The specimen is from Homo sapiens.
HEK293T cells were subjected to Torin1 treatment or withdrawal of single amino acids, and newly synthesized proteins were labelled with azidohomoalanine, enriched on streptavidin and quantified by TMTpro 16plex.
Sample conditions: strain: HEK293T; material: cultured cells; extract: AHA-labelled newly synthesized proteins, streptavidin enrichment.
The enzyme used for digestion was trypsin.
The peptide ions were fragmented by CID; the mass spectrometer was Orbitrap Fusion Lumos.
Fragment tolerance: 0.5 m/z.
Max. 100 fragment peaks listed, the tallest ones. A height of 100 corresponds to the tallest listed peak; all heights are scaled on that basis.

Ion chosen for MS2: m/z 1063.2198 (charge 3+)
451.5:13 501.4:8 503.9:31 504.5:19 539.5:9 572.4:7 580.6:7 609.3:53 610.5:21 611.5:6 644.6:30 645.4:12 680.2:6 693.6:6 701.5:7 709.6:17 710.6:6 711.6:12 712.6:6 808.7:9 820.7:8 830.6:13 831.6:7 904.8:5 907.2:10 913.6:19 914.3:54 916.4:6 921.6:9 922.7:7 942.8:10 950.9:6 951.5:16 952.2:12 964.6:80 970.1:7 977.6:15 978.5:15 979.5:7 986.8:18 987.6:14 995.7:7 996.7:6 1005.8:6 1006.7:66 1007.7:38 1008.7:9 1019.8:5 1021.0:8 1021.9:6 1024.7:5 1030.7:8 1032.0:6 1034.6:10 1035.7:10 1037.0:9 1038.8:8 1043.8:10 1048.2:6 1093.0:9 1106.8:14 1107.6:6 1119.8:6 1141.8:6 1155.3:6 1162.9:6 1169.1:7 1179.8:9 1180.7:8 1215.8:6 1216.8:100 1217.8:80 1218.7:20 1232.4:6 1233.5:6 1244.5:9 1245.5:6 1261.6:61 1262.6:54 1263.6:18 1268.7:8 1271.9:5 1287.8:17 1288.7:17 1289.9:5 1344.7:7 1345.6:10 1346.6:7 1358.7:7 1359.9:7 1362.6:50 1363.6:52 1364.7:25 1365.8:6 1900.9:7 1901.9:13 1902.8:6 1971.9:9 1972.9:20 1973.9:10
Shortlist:
1. [Acetyl]-MDVLAEEFGNLTPEQLAAPIPTVEEK[TMTpro]	almost certain
PTMs: acetylation on the N-terminus and a TMTpro tag on K26
Molecular formula: C136[13C]7H228N30[15N]2O47S
Calculated monoisotopic mass: 3186.6331 Da
Error: +1.4 ppm
Explained intensity: 55%
Cleavages seen: 15 of 25
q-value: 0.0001
Protein: DNA-directed RNA polymerase III subunit RPC2 (POLR3B, Q9NW08)
Neutral mass: 3186.638 Da
Residues whose order the peaks leave open: M1-L4, F8-G9, N10-L11, P13-L16, P21-T22
Ion assignments:
1216.8 y8
1217.8 y8 M+1
1006.7 y6
1261.6 b11
1262.6 b11 M+1
609.3 y8++
1363.6 b12 M+1
1362.6 b12
1007.7 y6 M+1
503.9 y6++
644.6 y9++
913.6 y14++
986.8 b18++
709.6 y3
1287.8 y9
1288.7 y9 M+1
977.6 b18-H2O++ or b8
451.5 y1
1345.6 b12-NH3
1034.6 b9
1179.8 y19++
1971.9 b18
808.7 y4
1244.5 y20++ or b11-NH3
501.4 b4
1359.9 y10 M+1
572.4 b5
1900.9 b17
701.5 b6
1358.7 y10
1346.6 b12-NH3 M+1
950.9 b17++
710.6 y3 M+1
680.2 y10++
1119.8 y7